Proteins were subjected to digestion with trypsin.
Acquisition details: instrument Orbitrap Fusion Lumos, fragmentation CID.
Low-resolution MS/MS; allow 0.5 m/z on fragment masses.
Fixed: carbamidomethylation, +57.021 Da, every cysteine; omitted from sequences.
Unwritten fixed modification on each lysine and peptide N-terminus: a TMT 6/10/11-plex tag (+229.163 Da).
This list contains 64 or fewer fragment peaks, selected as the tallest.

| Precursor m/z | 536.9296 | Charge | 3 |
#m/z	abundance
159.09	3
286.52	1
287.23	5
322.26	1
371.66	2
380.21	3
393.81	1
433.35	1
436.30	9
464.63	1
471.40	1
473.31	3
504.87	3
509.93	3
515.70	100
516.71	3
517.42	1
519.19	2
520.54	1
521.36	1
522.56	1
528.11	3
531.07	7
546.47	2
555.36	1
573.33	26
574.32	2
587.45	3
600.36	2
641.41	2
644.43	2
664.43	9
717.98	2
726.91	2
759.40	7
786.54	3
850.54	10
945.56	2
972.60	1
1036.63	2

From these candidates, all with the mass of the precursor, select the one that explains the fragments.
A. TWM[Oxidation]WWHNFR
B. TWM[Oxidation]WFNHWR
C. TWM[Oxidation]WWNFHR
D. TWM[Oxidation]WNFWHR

A
The b and y ions that match come to 16 for A, 9 for B, 12 for C and 9 for D.

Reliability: very strong
What each peak is: [(159.09, "Imm-W"), (287.23, "y4(2+)"), (380.21, "y5(2+)"), (436.30, "y3"), (473.31, "y6(2+)"), (509.93, "b5-H2O(2+)"), (517.42, "b2"), (531.07, "precursor-H2O(3+)"), (573.33, "y4"), (574.32, "y4 M+1"), (587.45, "b6(2+)"), (664.43, "b3"), (759.40, "y5"), (850.54, "b4"), (945.56, "y6")]